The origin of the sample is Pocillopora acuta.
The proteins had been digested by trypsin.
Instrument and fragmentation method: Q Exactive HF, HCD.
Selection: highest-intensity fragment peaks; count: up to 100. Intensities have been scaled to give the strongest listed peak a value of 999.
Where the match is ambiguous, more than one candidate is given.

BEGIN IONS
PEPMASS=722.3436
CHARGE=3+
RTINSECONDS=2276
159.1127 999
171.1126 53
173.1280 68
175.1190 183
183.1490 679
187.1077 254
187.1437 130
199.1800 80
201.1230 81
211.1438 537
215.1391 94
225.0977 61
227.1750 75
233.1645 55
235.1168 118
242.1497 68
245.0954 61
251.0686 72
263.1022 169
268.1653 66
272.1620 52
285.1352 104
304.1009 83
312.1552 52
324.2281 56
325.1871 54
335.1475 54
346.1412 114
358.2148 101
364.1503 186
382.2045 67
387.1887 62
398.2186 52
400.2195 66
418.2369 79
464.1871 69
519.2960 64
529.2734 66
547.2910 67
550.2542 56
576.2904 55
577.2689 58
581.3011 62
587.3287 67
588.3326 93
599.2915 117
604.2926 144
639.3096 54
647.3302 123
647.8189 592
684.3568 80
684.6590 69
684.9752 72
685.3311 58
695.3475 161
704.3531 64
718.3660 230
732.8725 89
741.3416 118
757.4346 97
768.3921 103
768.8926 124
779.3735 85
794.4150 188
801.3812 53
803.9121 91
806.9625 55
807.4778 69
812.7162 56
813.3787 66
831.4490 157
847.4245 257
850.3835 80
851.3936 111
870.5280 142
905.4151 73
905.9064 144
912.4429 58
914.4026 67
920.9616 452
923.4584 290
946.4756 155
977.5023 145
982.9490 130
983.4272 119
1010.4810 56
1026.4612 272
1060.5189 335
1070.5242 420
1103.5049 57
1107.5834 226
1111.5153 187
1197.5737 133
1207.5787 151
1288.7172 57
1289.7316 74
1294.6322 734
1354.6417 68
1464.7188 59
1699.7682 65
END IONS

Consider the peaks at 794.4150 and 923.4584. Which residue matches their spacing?
gap=129.0434; residue=glutamate (E); residue mass=129.0426

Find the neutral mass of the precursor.
That works out to 2164.009 Da: (m/z − 1.00728) × 3.

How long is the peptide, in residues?
Number of residues: 18.

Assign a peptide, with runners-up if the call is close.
{"ISHQC[+57.0215]GQFHFEVNYGSVR": "probable, 90%"}

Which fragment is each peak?
a2 173.1280 | y1 175.1190 | b2 201.1230 | y4 418.2369 | y5 581.3011 | y10²⁺ 604.2926 | y6 695.3475 | y7 794.4150 | y14²⁺ 850.3835 | y15-H2O²⁺ 905.4151 | y15-NH3²⁺ 905.9064 | y15²⁺ 914.4026 | y8 923.4584 | y16²⁺ 982.9490 | y17²⁺ 1026.4612 | y9 1070.5242 | y10 1207.5787 | y11 1354.6417 | y12-H2O 1464.7188 | y14 1699.7682

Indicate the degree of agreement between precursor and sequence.
Theory gives m/z 722.3376; the error is then +8.4 ppm.